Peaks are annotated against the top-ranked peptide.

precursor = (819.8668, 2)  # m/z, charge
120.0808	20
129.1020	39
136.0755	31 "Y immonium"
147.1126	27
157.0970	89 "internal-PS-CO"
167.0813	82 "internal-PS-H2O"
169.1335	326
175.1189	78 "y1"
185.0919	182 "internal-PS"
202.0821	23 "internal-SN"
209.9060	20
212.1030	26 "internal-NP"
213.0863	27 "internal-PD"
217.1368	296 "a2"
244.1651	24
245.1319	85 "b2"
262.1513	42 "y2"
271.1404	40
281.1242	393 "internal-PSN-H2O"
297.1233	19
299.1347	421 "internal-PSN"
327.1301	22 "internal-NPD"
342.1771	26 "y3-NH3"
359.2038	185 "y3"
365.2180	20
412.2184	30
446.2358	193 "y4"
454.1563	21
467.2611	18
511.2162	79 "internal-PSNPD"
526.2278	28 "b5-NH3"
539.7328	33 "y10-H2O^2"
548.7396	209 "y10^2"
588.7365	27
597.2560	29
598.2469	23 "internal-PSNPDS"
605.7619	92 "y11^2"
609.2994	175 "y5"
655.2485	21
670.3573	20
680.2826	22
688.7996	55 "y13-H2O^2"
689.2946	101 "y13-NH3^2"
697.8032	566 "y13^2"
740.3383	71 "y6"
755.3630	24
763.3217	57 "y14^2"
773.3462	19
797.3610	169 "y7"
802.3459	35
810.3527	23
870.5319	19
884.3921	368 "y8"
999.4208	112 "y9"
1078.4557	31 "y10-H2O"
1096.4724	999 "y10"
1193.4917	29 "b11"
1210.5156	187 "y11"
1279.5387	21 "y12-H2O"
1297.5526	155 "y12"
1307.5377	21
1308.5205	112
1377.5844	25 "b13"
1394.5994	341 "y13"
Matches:
  LMPSNPDSGMYSPSR [0.99]
Theoretical neutral mass: 1637.7178 Da; Backbone bonds with an ion: 14 of 14; Source protein: AT-rich interactive domain-containing protein 1A (ARID1A, O14497); Observed mass: 1637.719 Da; Residues the ladder does not order: none

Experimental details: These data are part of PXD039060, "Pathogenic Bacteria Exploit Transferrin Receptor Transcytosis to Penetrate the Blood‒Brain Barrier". Sample origin: Homo sapiens. Experimental condition: strain: HBMEC (human brain microvascular endothelial cells). Digest: trypsin. Note that the data were acquired on Q Exactive HF with HCD fragmentation.